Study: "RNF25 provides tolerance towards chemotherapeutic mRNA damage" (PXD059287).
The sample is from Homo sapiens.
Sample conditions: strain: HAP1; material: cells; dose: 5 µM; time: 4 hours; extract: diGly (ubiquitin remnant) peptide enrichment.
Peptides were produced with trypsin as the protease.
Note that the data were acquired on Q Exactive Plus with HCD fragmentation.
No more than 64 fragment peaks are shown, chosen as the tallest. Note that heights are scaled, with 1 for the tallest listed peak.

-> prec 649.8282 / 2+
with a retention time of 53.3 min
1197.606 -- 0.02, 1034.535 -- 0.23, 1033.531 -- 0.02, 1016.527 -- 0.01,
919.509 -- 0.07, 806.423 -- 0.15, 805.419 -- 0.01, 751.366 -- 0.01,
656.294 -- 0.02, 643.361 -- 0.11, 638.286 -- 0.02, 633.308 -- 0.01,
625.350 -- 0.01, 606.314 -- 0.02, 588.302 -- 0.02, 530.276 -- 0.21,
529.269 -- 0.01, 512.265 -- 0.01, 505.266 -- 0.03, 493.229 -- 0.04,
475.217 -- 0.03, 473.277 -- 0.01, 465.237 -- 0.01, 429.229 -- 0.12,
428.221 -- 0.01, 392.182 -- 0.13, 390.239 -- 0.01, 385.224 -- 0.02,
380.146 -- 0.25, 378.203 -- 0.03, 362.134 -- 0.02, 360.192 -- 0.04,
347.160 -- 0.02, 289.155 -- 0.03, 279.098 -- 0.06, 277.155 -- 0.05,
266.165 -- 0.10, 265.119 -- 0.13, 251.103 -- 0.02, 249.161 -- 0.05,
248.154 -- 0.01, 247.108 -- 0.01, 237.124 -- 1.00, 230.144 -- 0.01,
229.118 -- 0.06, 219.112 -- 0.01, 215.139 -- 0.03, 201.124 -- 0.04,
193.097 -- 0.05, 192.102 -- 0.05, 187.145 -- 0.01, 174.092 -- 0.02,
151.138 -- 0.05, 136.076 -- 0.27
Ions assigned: 237.124 (a2) | 136.076 (Imm-Y) | 380.146 (b3) | 1034.535 (y8) | 530.276 (y4) | 806.423 (y6) | 265.119 (b2) | 392.182 (int(YDL)) | 429.229 (y3) | 643.361 (y5) | 266.165 (y2) | 919.509 (y7) | 279.098 (int(YD)) | 229.118 (int(DL)) | 277.155 (int(LY)) | 151.138 (y1) | 249.161 (int(LY-CO)) | 493.229 (b4) | 201.124 (int(DL-CO)) | 360.192 (int(YIT-H2O)) | 215.139 (int(IT)) | 378.203 (int(YIT)) | 505.266 (int(DLYI)) | 475.217 (b4-H2O) | 362.134 (b3-H2O) | 1197.606 (y9) | 638.286 (b5-H2O) | 251.103 (int(YD-CO)) | 656.294 (b5) | 1016.527 (y8-H2O) | 751.366 (b6-H2O) | 248.154 (y2-H2O) | 465.237 (a4) | 187.145 (int(IT-CO)) | 247.108 (b2-H2O) | 625.350 (y5-H2O) | 512.265 (y4-H2O) | 390.239 (int(LYI))
Match: TYDLYITYDK(+4.03) - 99%
Calculated monoisotopic mass: 1297.6380 Da; Precursor mass error: +3.0 ppm; Bonds covered: 9 of 9; Species: Homo sapiens; Precursor neutral mass: 1297.642 Da